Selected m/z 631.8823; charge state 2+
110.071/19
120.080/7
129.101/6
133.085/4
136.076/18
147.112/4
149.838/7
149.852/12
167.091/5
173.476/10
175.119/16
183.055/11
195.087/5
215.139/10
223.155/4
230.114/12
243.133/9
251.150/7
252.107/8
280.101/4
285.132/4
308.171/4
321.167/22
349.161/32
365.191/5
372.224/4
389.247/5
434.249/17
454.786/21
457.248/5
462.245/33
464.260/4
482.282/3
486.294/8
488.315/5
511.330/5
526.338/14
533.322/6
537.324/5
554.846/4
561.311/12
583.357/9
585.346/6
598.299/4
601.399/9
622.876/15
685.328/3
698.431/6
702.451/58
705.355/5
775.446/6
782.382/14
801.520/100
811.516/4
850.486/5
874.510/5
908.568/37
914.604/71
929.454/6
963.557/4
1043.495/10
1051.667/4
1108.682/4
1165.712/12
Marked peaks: 175.12 is y1 +R, 389.25 is y3 +TL, 488.32 is y4 +V, 601.40 is y5 +L, 702.45 is y6 +T, 801.52 is y7 +V, 914.60 is y8 +L, 1051.67 is y9 +H, 526.34 is y9++, 1108.68 is y10 +G, 554.85 is y10++, 1165.71 is y11 +G, 583.36 is y11++, 349.16 is b4, 462.25 is b5 +L, 561.31 is b6 +V, 775.45 is b8 +TL, 874.51 is b9 +V, 372.22 is y3-NH3, 321.17 is a4, 434.25 is a5, 533.32 is a6, 622.88 is parent-H2O++, 167.09 is internal GH-CO, 195.09 is internal GH, 215.14 is internal TL, 223.16 is internal HL-CO, 251.15 is internal HL, 252.11 is internal GGH, 308.17 is internal GHL, 365.19 is internal GGHL, 110.07 is immonium H
Likeliest peptide: PGGHLVTLVTLR, 99%
PTMs: none
Calculated mass: 1261.7507 Da
Bond coverage: 10 of 11
Neutral mass: 1261.750 Da
Order taken from the database: T10-L11

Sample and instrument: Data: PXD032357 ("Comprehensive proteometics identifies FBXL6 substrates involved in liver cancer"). The sample derives from Mus musculus. Recorded for this sample: material: liver tissue; health: tumour-adjacent tissue. The sample was digested using trypsin. Precursors were fragmented using HCD; instrument: Orbitrap Fusion.